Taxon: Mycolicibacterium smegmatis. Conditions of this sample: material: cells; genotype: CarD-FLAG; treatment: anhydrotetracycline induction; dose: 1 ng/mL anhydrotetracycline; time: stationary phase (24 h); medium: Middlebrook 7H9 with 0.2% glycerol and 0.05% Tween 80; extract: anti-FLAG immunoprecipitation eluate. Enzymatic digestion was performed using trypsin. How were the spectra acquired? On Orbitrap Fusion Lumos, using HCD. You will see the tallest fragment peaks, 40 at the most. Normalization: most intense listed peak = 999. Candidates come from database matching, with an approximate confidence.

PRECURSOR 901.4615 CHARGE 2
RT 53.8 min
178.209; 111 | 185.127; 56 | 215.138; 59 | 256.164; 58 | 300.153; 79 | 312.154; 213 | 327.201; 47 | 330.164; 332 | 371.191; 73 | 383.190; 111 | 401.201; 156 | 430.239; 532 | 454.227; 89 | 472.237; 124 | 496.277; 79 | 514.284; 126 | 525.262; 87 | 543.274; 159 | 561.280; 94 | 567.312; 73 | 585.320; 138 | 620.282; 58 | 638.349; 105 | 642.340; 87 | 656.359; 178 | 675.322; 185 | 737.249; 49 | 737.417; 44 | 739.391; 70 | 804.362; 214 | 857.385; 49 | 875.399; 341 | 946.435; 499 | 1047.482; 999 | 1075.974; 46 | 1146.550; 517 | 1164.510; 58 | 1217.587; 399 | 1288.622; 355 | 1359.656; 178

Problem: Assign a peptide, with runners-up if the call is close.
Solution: LTDLAAAVTAAENMPSAR
Confidence in the match: confident

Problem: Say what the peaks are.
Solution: 185.127 = LA internal | 215.138 = b2 | 256.164 = LAA internal | 300.153 = DLA internal | 312.154 = b3-H2O | 327.201 = LAAA internal | 330.164 = b3 | 371.191 = DLAA internal | 401.201 = TDLA internal | 430.239 = y4 | 496.277 = b5-H2O | 514.284 = b5 | 561.280 = y5 | 567.312 = b6-H2O | 585.320 = b6 | 638.349 = b7-H2O | 656.359 = b7 | 675.322 = y6 | 737.417 = b8-H2O | 804.362 = y7 | 857.385 = y8-H2O | 875.399 = y8 | 946.435 = y9 | 1047.482 = y10 | 1146.550 = y11 | 1217.587 = y12 | 1288.622 = y13 | 1359.656 = y14

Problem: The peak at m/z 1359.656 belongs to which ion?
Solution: That's y14 at m/z 1359.656, in other words the last 14 residues (AAAVTAAENMPSAR), charge 1+.

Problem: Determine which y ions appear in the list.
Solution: y4, y5, y6, y7, y8, y9, y10, y11, y12, y13 and y14.